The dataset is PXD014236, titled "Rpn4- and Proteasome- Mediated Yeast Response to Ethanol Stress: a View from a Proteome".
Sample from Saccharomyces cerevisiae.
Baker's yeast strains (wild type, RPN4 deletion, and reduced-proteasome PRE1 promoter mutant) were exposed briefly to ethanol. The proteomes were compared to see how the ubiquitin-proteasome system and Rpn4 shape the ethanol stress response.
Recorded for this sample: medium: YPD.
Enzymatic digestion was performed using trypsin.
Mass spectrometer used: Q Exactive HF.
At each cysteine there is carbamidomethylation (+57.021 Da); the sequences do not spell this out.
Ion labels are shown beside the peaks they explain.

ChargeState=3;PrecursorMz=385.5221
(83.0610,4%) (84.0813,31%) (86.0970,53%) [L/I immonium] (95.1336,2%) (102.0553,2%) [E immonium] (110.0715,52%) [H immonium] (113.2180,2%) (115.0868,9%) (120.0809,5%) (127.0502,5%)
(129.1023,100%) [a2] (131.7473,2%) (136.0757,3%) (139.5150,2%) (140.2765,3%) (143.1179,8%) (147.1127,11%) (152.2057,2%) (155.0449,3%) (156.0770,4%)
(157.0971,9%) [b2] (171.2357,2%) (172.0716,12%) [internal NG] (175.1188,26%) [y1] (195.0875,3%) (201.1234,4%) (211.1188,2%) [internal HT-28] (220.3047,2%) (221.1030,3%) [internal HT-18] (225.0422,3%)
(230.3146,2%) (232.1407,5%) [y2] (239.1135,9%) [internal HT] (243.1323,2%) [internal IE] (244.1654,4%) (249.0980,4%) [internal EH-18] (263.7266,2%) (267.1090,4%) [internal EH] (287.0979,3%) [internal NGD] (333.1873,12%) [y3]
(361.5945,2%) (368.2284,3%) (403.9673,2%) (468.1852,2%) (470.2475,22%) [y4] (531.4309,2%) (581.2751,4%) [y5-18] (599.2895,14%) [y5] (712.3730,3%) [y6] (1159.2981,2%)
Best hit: GVNGDIEHTGR - 99%
Mods: none
Chemical formula: C46H75N17O18
Calculated monoisotopic mass: 1153.5476 Da
Cleavages seen: 7 of 10
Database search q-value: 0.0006
Organism: Saccharomyces cerevisiae
Termini: one end was not made by the enzyme